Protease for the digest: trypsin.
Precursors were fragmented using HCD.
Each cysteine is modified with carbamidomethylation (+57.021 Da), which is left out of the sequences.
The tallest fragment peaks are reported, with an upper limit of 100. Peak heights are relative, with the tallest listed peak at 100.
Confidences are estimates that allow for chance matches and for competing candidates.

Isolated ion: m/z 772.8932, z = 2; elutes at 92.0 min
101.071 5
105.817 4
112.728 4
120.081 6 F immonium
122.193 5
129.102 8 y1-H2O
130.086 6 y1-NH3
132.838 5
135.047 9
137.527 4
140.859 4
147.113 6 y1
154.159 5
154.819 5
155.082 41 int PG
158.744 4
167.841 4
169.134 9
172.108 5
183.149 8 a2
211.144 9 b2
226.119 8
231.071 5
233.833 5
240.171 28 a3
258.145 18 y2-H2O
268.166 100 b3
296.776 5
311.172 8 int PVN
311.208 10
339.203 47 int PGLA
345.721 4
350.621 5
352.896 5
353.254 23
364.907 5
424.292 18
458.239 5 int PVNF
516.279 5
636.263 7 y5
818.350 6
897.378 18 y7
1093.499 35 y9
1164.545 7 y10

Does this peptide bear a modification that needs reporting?
No, there is none to report.

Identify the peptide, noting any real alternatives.
LPGLAPVNFCAEEK (near certain)

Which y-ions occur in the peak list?
y1, y5, y7, y9 and y10.

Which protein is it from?
Transmembrane 9 superfamily member 2 (Tm9sf2, P58021), residues 38 to 51.

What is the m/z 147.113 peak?
Peak m/z 147.113 -> y1: the last residue (K), charge 1+.